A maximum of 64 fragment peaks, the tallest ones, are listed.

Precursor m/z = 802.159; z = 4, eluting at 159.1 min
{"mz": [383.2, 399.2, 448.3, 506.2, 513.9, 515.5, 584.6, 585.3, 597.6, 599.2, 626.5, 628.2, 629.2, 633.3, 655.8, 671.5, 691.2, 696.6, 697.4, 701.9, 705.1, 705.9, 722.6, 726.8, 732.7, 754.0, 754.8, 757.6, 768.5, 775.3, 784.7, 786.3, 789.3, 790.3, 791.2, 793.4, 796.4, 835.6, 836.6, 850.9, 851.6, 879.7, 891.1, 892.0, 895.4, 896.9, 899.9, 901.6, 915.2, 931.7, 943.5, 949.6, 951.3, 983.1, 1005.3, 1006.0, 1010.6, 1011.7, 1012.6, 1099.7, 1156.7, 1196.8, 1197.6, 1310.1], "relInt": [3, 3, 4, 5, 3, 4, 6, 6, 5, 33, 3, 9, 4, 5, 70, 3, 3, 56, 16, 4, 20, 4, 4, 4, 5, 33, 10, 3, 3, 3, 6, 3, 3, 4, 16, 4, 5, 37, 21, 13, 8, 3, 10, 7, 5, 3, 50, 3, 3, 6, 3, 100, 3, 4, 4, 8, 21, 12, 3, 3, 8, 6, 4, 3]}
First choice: [+229.1629]-GLDLPAVDWIVQYDPPTDETYYIHR
Assignment confidence: very high
Alternative assignments: none
Matched intensity: 41%; Bond coverage: 8 of 24; Measured neutral mass: 3204.607 Da
Peak identities: y9++ or b9++ = 599.2, b4+ = 628.2, b4+ isotope = 629.2, y11++ = 696.6, b11++ = 705.1, y12++ = 754.0, b6+ = 796.4, y13++ = 835.6, b13++ = 850.9, b7+ = 895.4, y14++ = 899.9, b8+ = 1010.6, b8+ isotope = 1011.7

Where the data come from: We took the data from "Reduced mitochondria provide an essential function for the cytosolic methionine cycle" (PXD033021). Taxon: Paratrimastix pyriformis. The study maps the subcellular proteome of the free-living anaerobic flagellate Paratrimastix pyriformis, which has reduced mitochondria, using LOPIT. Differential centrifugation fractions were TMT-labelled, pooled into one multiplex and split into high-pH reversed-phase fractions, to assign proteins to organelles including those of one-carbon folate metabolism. Sample details: material: cells; tmt channels: differential centrifugation subcellular fractions (LOPIT). The digest was prepared with trypsin. Spectra from Orbitrap Fusion, fragmentation method CID. MS2 resolution: low (0.5 m/z tolerance).